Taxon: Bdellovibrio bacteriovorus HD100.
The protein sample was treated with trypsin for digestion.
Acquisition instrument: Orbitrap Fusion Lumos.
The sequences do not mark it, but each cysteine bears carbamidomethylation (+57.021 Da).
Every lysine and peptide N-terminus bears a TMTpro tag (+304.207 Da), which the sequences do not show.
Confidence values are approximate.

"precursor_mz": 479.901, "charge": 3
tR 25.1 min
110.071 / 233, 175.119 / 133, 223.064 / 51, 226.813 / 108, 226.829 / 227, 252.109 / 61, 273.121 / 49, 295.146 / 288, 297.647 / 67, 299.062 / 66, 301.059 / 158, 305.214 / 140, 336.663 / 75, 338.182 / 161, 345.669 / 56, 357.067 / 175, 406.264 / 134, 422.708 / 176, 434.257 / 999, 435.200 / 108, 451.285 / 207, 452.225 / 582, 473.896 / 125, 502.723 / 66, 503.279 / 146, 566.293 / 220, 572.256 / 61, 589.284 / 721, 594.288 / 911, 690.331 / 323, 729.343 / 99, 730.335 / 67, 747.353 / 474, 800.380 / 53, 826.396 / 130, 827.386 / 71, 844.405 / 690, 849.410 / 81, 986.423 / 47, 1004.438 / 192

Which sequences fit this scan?
ECPGTHNYR (99%)

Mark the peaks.
175.119: y1
338.182: y2
452.225: y3
589.284: y4
295.146: y4^2
690.331: y5
345.669: y5^2
747.353: y6
844.405: y7
422.708: y7^2
1004.438: y8
502.723: y8^2
434.257: b1
594.288: b2
849.410: b5
435.200: y3-NH3
572.256: y4-NH3
336.663: y5-H2O^2
729.343: y6-H2O
826.396: y7-H2O
827.386: y7-NH3
986.423: y8-H2O
406.264: a1
566.293: a2
473.896: prec-H2O^3
252.109: internal HN
110.071: immonium H
305.214: intact tag